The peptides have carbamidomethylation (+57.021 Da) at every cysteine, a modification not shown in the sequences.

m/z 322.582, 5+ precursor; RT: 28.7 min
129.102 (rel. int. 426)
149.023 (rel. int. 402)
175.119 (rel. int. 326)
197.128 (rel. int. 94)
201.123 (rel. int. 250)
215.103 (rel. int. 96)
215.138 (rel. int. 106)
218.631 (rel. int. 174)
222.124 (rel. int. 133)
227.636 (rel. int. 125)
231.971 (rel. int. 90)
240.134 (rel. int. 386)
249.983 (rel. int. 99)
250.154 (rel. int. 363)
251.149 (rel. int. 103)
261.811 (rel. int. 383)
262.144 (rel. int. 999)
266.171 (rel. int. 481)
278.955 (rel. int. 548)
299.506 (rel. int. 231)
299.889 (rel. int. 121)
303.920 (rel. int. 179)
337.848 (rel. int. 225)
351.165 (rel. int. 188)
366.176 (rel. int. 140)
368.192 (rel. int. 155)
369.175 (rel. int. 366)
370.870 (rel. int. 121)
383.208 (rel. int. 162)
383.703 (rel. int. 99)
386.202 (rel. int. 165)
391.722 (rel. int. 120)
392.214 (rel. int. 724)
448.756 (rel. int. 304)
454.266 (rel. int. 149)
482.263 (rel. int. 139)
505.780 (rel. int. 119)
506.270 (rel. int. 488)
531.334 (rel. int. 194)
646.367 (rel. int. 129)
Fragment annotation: 175.119 [y1 +R], 531.334 [y4 +SLR], 266.171 [y4^2], 646.367 [y5 +N(deam)], 392.214 [y6^2 +H], 261.811 [y6^3], 448.756 [y7^2 +L], 299.506 [y7^3], 506.270 [y8^2 +D], 337.848 [y8^3], 370.870 [y9^3 +V], 386.202 [b3 +QKE], 482.263 [b8^2], 383.208 [y6-18^2], 383.703 [y6-17^2], 240.134 [b2-17], 368.192 [b3-18], 369.175 [b3-17], 201.123 [int SL], 215.103 [int VD], 251.149 [int LH], 366.176 [int DLH]
Putative peptide: QKEIVDLHN(deam)SLRR, probability 98%
Modifications: deamidation on N9; Chemical formula: C68H117N23O22; Calculated mass: 1607.8744 Da; Precursor neutral mass: 1607.874 Da; Order not shown by the fragments: Q1-E3, S10-R12

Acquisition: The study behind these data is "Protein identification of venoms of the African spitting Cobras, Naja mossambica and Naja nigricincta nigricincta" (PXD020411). The study covers Naja mossambica and Naja nigricincta nigricincta. Venom separated by SDS-PAGE (silver-stained or unstained) and in-gel trypsin digested, or acetonitrile-precipitated supernatant analysed undigested or in-solution digested; nano-LC C18 (15 cm) on Q Exactive / Q Exactive HF, DDA with repeated runs using exclusion lists. Conditions of this sample: material: venom; extract: unstained SDS-PAGE, in-gel trypsin digestion; method: DDA re-run with precursor exclusion list. Protease: trypsin.